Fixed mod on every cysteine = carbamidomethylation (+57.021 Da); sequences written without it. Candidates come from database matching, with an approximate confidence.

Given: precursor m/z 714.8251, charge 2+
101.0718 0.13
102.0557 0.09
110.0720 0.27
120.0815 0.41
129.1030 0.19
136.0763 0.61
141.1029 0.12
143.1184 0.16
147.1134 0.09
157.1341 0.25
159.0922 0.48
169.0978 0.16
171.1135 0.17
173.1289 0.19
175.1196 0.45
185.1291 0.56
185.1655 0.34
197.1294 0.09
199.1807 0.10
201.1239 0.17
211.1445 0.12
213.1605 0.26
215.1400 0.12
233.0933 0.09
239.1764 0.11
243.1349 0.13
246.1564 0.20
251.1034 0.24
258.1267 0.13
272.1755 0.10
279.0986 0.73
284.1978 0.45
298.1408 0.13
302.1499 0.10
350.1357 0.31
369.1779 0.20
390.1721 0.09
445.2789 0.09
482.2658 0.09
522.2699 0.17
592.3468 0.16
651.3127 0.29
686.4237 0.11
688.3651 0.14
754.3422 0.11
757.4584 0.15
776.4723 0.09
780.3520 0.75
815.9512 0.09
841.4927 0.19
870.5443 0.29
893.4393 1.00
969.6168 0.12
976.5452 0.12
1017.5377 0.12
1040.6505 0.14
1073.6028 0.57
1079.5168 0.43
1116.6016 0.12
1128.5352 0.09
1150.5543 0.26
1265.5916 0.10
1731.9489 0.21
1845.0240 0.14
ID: YDAWLEEFEAR
Assignment confidence: firm
Molecular formula: C66H89N15O21
Theoretical neutral mass: 1427.6357 Da
Bond coverage: 9 of 10
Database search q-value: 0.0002
Species: Streptomyces rimosus
Observed mass: 1427.636 Da
Stretches of unproven order: F8-E9
Peaks accounted for:
imm E: 102.0557
imm F: 120.0815
imm Y: 136.0763
imm W: 159.0922
y1+: 175.1196
internal-LE-CO: 215.1400
internal-LE: 243.1349
y2+: 246.1564
a2+: 251.1034
internal-AW: 258.1267
b2+: 279.0986
b3+: 350.1357
y4+: 522.2699
y5+: 651.3127
y6+: 780.3520
y7+: 893.4393
y8+: 1079.5168
y9+: 1150.5543
y10+: 1265.5916

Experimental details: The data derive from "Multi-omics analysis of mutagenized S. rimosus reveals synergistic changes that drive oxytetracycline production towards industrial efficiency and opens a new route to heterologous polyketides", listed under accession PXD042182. The sample was taken from Streptomyces rimosus subsp. rimosus. Sample conditions: material: cells. The peptides result from digestion with trypsin. MS/MS acquired on Q Exactive HF. Where isotope peaks gave a fragment's charge, it was converted to its singly charged m/z.